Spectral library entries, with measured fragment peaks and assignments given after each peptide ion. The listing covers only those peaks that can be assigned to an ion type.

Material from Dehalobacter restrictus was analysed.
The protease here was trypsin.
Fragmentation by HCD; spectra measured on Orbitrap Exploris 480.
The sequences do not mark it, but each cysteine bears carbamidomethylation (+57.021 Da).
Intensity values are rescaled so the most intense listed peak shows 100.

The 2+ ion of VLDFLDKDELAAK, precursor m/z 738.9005
120.081 <6%> = immonium F
129.102 <14%> = y1-H2O
130.086 <7%> = y1-NH3
147.113 <15%> = y1
185.165 <29%> = a2
200.139 <100%> = y2-H2O
213.160 <12%> = b2
218.150 <12%> = y2
289.187 <7%> = y3
328.187 <19%> = b3
475.253 <4%> = b4
575.311 <8%> = y10(2+)
632.824 <10%> = y11(2+)
646.341 <5%> = y6
689.367 <9%> = y12(2+)
774.435 <9%> = y7
889.462 <18%> = y8
1002.548 <12%> = y9
1075.528 <5%> = b9
1149.612 <6%> = y10
1264.642 <13%> = y11
How sure: 99%

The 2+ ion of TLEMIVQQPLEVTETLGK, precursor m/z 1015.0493
187.144 <31%> = a2
204.134 <13%> = y2
215.139 <42%> = b2
217.137 <6%> = internal-MI-CO
228.135 <8%> = internal-VQ
243.134 <10%> = internal-LE
245.132 <7%> = internal-MI
257.125 <8%> = internal-QQ
261.091 <14%> = internal-EM
317.218 <6%> = y3
326.171 <7%> = b3-H2O
340.187 <10%> = internal-PLE
344.181 <84%> = b3
356.163 <4%> = internal-LEM-H2O
356.193 <6%> = internal-VQQ
374.174 <18%> = internal-LEM
418.266 <13%> = y4
439.256 <11%> = internal-PLEV
447.227 <8%> = a4
457.212 <17%> = b4-H2O
473.243 <5%> = internal-EMIV
475.222 <57%> = b4
547.309 <8%> = y5
560.311 <12%> = a5
570.295 <14%> = b5-H2O
588.306 <27%> = b5
648.356 <26%> = y6
687.376 <11%> = b6
747.425 <15%> = y7
876.467 <11%> = y8
943.489 <5%> = b8
1068.592 <6%> = y10-H2O
1086.604 <100%> = y10
1196.652 <9%> = y11-H2O
1197.638 <28%> = y11-NH3
1214.663 <18%> = y11
1324.709 <5%> = y12-H2O
1325.698 <23%> = y12-NH3
1342.721 <23%> = y12
1441.789 <33%> = y13
1554.874 <7%> = y14
How sure: 99%

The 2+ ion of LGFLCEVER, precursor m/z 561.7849
120.081 <100%> = immonium F
143.118 <22%> = a2
171.113 <22%> = b2
175.119 <41%> = y1
318.182 <12%> = b3
532.274 <11%> = y4
692.303 <44%> = y5
805.386 <27%> = y6
952.455 <7%> = y7
1009.474 <26%> = y8
How sure: 99%

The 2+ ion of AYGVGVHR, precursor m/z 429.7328
110.071 <41%> = immonium H
112.087 <6%> = immonium R-NH3
129.102 <75%> = internal-GV-CO
136.076 <88%> = immonium Y
157.097 <5%> = internal-GV
158.092 <7%> = y1-NH3
175.119 <49%> = y1
207.113 <69%> = a2
221.091 <5%> = internal-YG
235.108 <20%> = b2
284.172 <4%> = y5(2+)
292.129 <17%> = b3
295.150 <6%> = y2-NH3
312.177 <7%> = y2
394.215 <8%> = y7(2+)
451.241 <5%> = y4-NH3
468.268 <51%> = y4
567.335 <11%> = y5
607.331 <7%> = y6-NH3
624.357 <100%> = y6
787.419 <8%> = y7
How sure: 99%

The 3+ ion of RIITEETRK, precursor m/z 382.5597
112.087 <6%> = immonium R-NH3
129.102 <6%> = y1-H2O
130.086 <7%> = y1-NH3
147.113 <7%> = y1
202.635 <13%> = y3(2+)
203.103 <7%> = internal-TE-CO
231.097 <7%> = internal-TE
233.661 <8%> = b4-H2O(2+)
242.198 <28%> = a2
253.166 <5%> = b2-NH3
258.151 <28%> = y4-H2O(2+)
270.193 <100%> = b2
303.214 <8%> = y2
322.672 <14%> = y5-H2O(2+)
355.282 <45%> = a3
373.196 <4%> = y6-H2O(2+)
376.556 <18%> = prec-H2O(3+)
387.199 <11%> = internal-ETR
387.235 <4%> = y3-NH3
404.262 <60%> = y3
456.329 <11%> = a4
466.314 <53%> = b4-H2O
484.324 <41%> = b4
500.283 <4%> = b8(2+)
500.781 <5%> = b8(2+) iso1
515.294 <18%> = y4-H2O
516.240 <10%> = internal-EETR
533.304 <76%> = y4
585.372 <14%> = a5
613.367 <32%> = b5
644.336 <27%> = y5-H2O
662.347 <57%> = y5
742.409 <8%> = b6
745.387 <8%> = y6-H2O
763.395 <27%> = y6
How sure: 99%

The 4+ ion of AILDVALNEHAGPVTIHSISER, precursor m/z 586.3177
110.071 <34%> = immonium H
157.133 <100%> = a2
175.119 <26%> = y1
185.129 <44%> = b2
286.140 <11%> = internal-DVA
328.187 <10%> = internal-LDV
342.203 <8%> = internal-ILD
364.688 <18%> = y6(2+)
399.224 <8%> = internal-LDVA
591.309 <35%> = y5
610.987 <9%> = y17(3+)
611.318 <12%> = y17(3+) iso1
633.843 <8%> = y12(2+)
644.008 <8%> = y18(3+)
702.372 <14%> = y13(2+)
728.368 <31%> = y6
823.916 <11%> = y15(2+)
841.454 <9%> = y7
880.457 <9%> = y16(2+)
915.975 <14%> = y17(2+)
942.500 <13%> = y8
1138.621 <8%> = y10
1195.642 <19%> = y11
1266.680 <12%> = y12
How sure: 99%